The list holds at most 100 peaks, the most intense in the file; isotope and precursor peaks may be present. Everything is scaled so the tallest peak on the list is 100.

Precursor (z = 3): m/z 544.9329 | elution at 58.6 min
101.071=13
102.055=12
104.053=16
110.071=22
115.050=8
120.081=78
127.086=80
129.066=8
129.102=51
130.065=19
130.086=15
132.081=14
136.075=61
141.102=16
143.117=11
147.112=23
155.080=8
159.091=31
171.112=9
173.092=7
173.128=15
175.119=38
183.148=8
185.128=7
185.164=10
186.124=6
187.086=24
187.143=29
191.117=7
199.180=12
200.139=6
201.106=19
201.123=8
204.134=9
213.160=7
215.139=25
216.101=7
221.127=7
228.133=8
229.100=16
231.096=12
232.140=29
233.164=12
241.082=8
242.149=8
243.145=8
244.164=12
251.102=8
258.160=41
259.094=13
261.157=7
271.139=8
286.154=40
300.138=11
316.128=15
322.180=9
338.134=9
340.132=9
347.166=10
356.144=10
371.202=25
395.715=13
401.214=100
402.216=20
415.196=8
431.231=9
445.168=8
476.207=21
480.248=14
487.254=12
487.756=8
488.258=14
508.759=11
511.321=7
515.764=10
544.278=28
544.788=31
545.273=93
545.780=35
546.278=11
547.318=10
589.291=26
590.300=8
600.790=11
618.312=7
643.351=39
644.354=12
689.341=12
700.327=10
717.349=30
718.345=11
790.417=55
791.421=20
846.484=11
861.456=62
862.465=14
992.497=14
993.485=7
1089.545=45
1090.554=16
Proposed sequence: VWEEPMAFK[+114.0429]PER (99%)
Mass error: +0.2 ppm
Share of listed intensity explained: 39%
Neutral mass: 1631.777 Da
Order not shown by the fragments: V1-W2, P10-E11
Assignments: immonium E at 102.055, immonium M at 104.053, immonium F at 120.081, immonium W at 159.091, y1 at 175.119, a2 at 258.160, b2 at 286.154, int PMA at 300.138, y4 2+ at 322.180, int EEP-H2O at 338.134, int EEP at 356.144, y5 2+ at 395.715, y3 at 401.214, y3 M+1 at 402.216, b3 at 415.196, y6 2+ at 431.231, int WEE at 445.168, y9-H2O 2+ at 600.790, y4 at 643.351, y4 M+1 at 644.354, int PMAFK[+114.0429] at 689.341, y5 at 790.417, y5 M+1 at 791.421, y6 at 861.456, y6 M+1 at 862.465, y7 at 992.497, y8 at 1089.545, y8 M+1 at 1090.554

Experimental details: This sample is of Arabidopsis thaliana origin. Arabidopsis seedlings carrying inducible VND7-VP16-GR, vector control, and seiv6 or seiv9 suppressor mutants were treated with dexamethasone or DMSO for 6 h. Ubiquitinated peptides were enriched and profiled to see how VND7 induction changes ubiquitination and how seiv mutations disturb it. Recorded for this sample: material: seedling; treatment: dexamethasone (DEX); dose: 10 uM; time: 6 h; medium: Murashige and Skoog medium; extract: ubiquitin remnant (K-ε-GG) peptide immunoprecipitation. Proteins were proteolysed with trypsin. Tandem mass spectra were obtained on Q Exactive Plus by means of HCD fragmentation.